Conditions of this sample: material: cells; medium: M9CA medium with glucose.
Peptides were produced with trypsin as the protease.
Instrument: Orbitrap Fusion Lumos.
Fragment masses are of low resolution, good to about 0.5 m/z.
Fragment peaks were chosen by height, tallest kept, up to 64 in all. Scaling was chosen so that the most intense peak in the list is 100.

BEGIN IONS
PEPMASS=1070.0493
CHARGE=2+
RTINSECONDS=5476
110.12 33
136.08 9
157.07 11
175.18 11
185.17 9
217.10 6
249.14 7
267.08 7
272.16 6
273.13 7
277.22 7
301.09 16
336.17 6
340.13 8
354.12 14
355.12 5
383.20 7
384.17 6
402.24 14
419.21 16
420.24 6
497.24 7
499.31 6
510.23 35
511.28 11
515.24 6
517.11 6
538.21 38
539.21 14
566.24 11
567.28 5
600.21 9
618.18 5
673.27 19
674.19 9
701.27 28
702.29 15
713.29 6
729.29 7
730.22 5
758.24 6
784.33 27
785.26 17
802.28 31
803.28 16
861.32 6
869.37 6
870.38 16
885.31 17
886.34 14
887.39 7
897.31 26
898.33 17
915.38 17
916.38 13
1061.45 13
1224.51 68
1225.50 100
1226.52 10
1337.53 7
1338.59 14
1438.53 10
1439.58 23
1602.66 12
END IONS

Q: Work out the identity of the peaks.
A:
imm(H) 110.12
imm(Y) 136.08
a2 or y1-H2O 157.07
y1 175.18
b2 185.17
b3 272.16
b4-H2O 383.20
y3 419.21
y3 M+1 420.24
a5 510.23
b5 538.21
b5 M+1 539.21
y4 566.24
y4 M+1 567.28
a6 673.27
b6 701.27
b6 M+1 702.29
y5 729.29
b7-H2O 784.33
b7-H2O M+1 785.26
b7 802.28
b7 M+1 803.28
y14^2 870.38
y7 885.31
b8-H2O 897.31
b8-H2O M+1 898.33
b8 915.38
b8 M+1 916.38
y10 1224.51
y11 1337.53

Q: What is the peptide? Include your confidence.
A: AISEHYTIPLEGVYFPFR
Confidence: confident